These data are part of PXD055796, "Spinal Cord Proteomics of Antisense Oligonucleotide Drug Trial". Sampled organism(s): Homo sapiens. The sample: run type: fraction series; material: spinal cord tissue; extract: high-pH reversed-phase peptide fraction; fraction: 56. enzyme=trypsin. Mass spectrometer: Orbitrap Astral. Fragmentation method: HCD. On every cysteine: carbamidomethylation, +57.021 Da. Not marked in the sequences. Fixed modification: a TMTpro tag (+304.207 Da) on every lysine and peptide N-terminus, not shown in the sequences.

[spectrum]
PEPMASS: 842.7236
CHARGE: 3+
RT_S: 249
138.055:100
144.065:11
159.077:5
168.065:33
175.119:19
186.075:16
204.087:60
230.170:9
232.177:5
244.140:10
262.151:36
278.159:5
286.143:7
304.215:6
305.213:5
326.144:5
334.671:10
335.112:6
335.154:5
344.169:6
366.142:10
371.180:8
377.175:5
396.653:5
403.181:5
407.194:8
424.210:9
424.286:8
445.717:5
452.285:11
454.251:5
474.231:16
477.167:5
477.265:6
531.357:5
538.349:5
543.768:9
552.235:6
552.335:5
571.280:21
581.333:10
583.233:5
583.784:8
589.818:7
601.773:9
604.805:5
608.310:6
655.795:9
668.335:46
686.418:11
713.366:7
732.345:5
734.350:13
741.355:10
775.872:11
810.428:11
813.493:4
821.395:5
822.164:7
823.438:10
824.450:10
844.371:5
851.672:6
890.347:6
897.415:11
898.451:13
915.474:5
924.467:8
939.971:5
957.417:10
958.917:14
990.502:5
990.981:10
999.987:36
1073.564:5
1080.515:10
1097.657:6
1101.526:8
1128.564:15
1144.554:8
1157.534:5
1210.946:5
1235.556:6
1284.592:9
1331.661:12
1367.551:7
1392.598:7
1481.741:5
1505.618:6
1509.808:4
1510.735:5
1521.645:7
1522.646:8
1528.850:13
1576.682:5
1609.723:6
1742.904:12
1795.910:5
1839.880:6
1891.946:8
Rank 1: FEN(HexNAc2Hex2)QTGFPPPDSR (0.90)
Molecular formula: C102[13C]7H165N21[15N]2O45 | Monoisotopic mass: 2525.1505 Da | Precursor mass error: -0.6 ppm | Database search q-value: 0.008
Explained peaks:
138.055: oxonium HexNAc fragment
204.087: oxonium HexNAc
668.335: y6
262.151: y2
999.987: Y1++
168.065: oxonium HexNAc-2H2O
571.280: y5
175.119: y1
186.075: oxonium HexNAc-H2O
474.231: y4
1128.564: b7
898.451: Y0++
144.065: oxonium HexNAc fragment
452.285: b1
244.140: y2-H2O
823.438: b4
366.142: oxonium HexHexNAc
581.333: b2
334.671: y6++
407.194: internal PPPD
424.286: a1
1101.526: y10
924.467: b5
286.143: y5++
305.213: cleaved tag
1795.910: Y0
159.077: internal TG
377.175: y3